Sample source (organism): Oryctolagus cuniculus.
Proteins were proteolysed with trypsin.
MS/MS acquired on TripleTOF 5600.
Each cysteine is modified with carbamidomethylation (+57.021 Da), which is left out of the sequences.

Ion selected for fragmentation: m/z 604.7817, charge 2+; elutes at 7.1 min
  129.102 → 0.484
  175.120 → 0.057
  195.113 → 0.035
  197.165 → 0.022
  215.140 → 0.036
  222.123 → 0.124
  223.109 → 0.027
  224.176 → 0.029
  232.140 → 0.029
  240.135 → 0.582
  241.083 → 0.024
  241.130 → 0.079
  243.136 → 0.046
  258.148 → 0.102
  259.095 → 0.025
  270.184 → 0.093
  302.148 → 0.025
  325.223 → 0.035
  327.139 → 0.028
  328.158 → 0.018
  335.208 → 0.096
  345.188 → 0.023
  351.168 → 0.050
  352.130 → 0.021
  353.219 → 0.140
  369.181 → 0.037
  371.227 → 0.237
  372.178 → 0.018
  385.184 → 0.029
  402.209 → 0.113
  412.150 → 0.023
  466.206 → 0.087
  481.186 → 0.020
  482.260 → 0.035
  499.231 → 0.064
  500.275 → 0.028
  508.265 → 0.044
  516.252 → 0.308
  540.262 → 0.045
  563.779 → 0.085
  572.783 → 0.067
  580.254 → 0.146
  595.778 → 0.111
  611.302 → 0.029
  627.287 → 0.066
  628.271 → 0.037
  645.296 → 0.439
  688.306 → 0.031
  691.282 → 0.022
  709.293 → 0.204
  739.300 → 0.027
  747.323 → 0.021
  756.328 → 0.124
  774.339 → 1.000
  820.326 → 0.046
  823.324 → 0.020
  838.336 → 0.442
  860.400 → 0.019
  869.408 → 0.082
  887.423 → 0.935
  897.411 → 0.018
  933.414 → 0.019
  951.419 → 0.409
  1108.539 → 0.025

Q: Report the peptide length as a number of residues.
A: Residues: 10.

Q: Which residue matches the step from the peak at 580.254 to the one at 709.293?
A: The interval measures 129.039 and matches glutamate (E), residue mass 129.043.

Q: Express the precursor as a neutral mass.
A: Neutral mass = 2 × (m/z − 1.00728) = 1207.549 Da.

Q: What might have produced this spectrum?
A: EKIEENGSM(ox)R, near certain, 99%

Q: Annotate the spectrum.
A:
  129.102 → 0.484 [n/a]
  175.120 → 0.057 [y1]
  195.113 → 0.035 [n/a]
  197.165 → 0.022 [n/a]
  215.140 → 0.036 [internal IE-CO]
  222.123 → 0.124 [n/a]
  223.109 → 0.027 [n/a]
  224.176 → 0.029 [n/a]
  232.140 → 0.029 [n/a]
  240.135 → 0.582 [b2-H2O]
  241.083 → 0.024 [n/a]
  241.130 → 0.079 [n/a]
  243.136 → 0.046 [internal IE]
  258.148 → 0.102 [b2]
  259.095 → 0.025 [n/a]
  270.184 → 0.093 [n/a]
  302.148 → 0.025 [n/a]
  325.223 → 0.035 [n/a]
  327.139 → 0.028 [n/a]
  328.158 → 0.018 [n/a]
  335.208 → 0.096 [n/a]
  345.188 → 0.023 [y3-CH4SO]
  351.168 → 0.050 [n/a]
  352.130 → 0.021 [n/a]
  353.219 → 0.140 [b3-H2O]
  369.181 → 0.037 [n/a]
  371.227 → 0.237 [b3]
  372.178 → 0.018 [b6^2]
  385.184 → 0.029 [n/a]
  402.209 → 0.113 [y4-CH4SO]
  412.150 → 0.023 [n/a]
  466.206 → 0.087 [y4]
  481.186 → 0.020 [n/a]
  482.260 → 0.035 [b4-H2O]
  499.231 → 0.064 [n/a]
  500.275 → 0.028 [b4]
  508.265 → 0.044 [y9-CH4SO^2]
  516.252 → 0.308 [y5-CH4SO]
  540.262 → 0.045 [y9^2]
  563.779 → 0.085 [n/a]
  572.783 → 0.067 [parent-CH4SO^2]
  580.254 → 0.146 [y5]
  595.778 → 0.111 [parent-H2O^2]
  611.302 → 0.029 [b5-H2O]
  627.287 → 0.066 [n/a]
  628.271 → 0.037 [n/a]
  645.296 → 0.439 [y6-CH4SO]
  688.306 → 0.031 [n/a]
  691.282 → 0.022 [y6-H2O]
  709.293 → 0.204 [y6]
  739.300 → 0.027 [n/a]
  747.323 → 0.021 [n/a]
  756.328 → 0.124 [n/a]
  774.339 → 1.000 [y7-CH4SO]
  820.326 → 0.046 [y7-H2O]
  823.324 → 0.020 [n/a]
  838.336 → 0.442 [y7]
  860.400 → 0.019 [n/a]
  869.408 → 0.082 [b8-H2O]
  887.423 → 0.935 [b8]
  897.411 → 0.018 [n/a]
  933.414 → 0.019 [y8-H2O]
  951.419 → 0.409 [y8]
  1108.539 → 0.025 [n/a]

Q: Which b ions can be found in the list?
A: b2, b3, b4, b6 and b8.

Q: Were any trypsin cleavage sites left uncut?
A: 1, C-terminal to K2.

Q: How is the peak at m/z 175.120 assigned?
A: The peak at m/z 175.120 is assigned to y1, which represents the last residue (R), charge 1+.

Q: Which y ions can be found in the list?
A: y1, y4, y5, y6, y7, y8 and y9.